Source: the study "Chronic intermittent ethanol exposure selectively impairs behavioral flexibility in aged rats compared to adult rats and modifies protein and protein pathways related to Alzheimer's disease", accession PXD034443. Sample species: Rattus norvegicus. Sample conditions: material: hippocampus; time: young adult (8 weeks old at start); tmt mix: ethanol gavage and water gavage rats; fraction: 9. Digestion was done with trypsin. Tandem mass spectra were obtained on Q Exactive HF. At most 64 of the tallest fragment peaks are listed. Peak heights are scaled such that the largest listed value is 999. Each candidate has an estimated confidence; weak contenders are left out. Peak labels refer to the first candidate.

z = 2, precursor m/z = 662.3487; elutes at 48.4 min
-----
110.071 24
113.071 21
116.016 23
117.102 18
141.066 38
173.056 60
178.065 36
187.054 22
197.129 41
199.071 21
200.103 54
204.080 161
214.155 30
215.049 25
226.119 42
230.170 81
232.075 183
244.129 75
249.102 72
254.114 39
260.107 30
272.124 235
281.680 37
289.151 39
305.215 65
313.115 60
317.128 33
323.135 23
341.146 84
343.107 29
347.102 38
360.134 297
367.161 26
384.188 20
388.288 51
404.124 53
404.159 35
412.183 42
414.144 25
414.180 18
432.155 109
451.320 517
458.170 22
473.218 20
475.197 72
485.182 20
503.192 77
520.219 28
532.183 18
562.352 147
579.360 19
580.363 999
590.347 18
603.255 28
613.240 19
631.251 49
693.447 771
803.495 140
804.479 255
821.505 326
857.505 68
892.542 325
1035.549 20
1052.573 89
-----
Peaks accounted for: y1 at 451.320 | y2 at 580.363 | y3 at 693.447 | y4 at 821.505 | y5 at 892.542 | y6 at 1052.573 | b2 at 173.056 | b3 at 272.124 | b4 at 432.155 | b5 at 503.192 | b6 at 631.251 | y2-H2O at 562.352 | y4-H2O at 803.495 | y4-NH3 at 804.479 | y6-NH3 at 1035.549 | b3-H2O at 254.114 | b4-H2O at 414.144 | b5-H2O at 485.182 | b6-H2O at 613.240 | a3 at 244.129 | a4 at 404.159 | a5 at 475.197 | a6 at 603.255 | internal AQ at 200.103 | internal C(+57.02)A-CO at 204.080 | internal C(+57.02)A at 232.075 | internal VC(+57.02) at 260.107 | internal GVC(+57.02) at 317.128 | internal C(+57.02)AQ at 360.134 | internal C(+57.02)AQI at 473.218 | intact tag at 305.215
First choice: DGVC(+57.02)AQIEK(+304.21), secure
Modified residues: carbamidomethylation on C4 and a TMTpro tag on K9
Elemental formula: C49[13C]7H95N13[15N]2O19S
Precursor error: +0.3 ppm
Explained intensity: 82%
Backbone bonds with an ion: 7 of 8
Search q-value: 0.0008
Protein match: CaM kinase-like vesicle-associated protein (Camkv, Q63092)
Precursor neutral mass: 1322.683 Da